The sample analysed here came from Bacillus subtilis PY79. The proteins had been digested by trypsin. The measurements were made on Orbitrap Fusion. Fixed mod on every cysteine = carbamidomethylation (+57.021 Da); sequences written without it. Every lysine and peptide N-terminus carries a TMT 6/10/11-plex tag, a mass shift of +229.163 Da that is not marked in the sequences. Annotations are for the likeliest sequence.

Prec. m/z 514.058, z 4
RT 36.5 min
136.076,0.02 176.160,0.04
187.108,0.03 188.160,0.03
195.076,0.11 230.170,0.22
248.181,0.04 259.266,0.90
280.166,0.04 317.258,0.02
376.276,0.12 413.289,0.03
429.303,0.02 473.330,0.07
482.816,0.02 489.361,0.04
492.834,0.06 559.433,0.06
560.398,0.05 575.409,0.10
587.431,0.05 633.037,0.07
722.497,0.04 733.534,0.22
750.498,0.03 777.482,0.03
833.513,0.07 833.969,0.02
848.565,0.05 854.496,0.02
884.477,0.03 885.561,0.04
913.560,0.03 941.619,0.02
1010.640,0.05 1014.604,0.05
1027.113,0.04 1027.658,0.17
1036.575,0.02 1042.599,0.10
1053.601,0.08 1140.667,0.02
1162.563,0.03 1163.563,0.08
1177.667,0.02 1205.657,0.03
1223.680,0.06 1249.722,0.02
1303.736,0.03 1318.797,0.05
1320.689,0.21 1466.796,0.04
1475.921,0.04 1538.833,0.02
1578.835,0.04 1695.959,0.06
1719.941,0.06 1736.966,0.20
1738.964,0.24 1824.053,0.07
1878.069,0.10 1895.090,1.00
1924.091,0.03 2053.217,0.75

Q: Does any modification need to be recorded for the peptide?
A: Negative.

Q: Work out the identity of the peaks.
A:
376.276  y(1) +K
733.534  y(2) +K
848.565  y(3) +D
1140.667  y(5) +EY
1303.736  y(6) +Y
1466.796  y(7) +Y
587.431  b(1) +K
750.498  b(2) +Y
913.560  b(3) +Y
1042.599  b(4) +E
1205.657  b(5) +Y
1320.689  b(6) +D
559.433  a(1)
722.497  a(2)
885.561  a(3)
1014.604  a(4)
1177.667  a(5)
1027.113  parent²⁺
2053.217  parent
136.076  imm. Y
230.170  intact tag

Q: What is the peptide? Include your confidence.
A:
* KYYEYDKK | 99%